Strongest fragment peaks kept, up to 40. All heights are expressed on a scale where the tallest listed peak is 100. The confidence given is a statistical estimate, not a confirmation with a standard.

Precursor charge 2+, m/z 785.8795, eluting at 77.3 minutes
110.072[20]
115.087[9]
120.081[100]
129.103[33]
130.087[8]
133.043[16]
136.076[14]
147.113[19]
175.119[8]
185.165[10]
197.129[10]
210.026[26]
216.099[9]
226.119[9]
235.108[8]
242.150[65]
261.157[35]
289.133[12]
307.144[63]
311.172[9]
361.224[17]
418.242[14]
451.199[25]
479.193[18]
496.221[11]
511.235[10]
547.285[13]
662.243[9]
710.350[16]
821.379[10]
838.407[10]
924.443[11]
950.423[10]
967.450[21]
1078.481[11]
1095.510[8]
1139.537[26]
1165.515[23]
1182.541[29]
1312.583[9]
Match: AGLFSQEQYER(cit)NK
Assignment confidence: moderate
Next best: AGLFSQEQYERN(deam)K [very weak]
The fragments leave the site open.
Assignments (first sequence): 120.081 imm. F, 129.103 y1-H2O, 130.087 y1-NH3, 136.076 imm. Y, 147.113 y1, 216.099 SQ internal, 235.108 FS internal, 242.150 b3, 261.157 y2, 418.242 y3, 547.285 y4, 710.350 y5, 821.379 y6-NH3, 838.407 y6, 950.423 y7-NH3, 967.450 y7, 1078.481 y8-NH3, 1095.510 y8, 1165.515 y9-NH3, 1182.541 y9, 1312.583 y10-NH3

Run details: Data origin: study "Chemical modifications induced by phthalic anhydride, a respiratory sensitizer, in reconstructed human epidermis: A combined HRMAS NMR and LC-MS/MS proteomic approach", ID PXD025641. Biological source: Homo sapiens. Sample conditions: material: reconstructed human epidermis. For digestion, trypsin was used. The mass spectrometer was Q Exactive HF.